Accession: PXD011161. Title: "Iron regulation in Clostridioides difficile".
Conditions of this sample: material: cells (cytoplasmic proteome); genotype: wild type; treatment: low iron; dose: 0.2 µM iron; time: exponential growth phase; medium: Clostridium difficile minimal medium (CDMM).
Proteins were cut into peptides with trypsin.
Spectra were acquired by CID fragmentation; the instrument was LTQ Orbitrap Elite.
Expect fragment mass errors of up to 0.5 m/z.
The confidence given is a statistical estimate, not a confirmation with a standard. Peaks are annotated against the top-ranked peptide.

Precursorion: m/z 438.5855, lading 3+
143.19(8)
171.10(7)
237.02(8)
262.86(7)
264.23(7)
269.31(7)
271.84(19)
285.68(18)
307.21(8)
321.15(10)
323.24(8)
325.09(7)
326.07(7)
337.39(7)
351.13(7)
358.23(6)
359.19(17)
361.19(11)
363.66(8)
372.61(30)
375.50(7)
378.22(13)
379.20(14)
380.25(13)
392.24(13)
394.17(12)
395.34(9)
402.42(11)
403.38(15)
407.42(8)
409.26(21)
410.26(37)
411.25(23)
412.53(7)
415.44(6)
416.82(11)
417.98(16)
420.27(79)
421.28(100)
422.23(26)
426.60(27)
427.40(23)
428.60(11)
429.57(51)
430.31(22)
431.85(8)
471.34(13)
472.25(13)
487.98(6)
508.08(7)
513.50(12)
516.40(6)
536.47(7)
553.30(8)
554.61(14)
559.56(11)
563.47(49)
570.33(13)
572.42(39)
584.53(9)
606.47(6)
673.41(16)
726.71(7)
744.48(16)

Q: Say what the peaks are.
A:
y3: 359.19
y4: 472.25
y6: 673.41
y6 2+: 337.39
y7: 744.48
y7 2+: 372.61
y11 2+: 572.42
b2: 171.10
b5: 471.34
b6: 570.33
b6 2+: 285.68
b7 2+: 321.15
b8 2+: 378.22
b12 2+: 584.53
y11-H2O 2+: 563.47
b6-NH3: 553.30
a2: 143.19

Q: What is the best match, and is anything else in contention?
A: GIENGVANSILVK 99%

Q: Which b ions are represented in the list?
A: b2, b5, b6, b7, b8 and b12.

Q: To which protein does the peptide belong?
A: Enolase (eno, Q181T5), residues 327 to 339.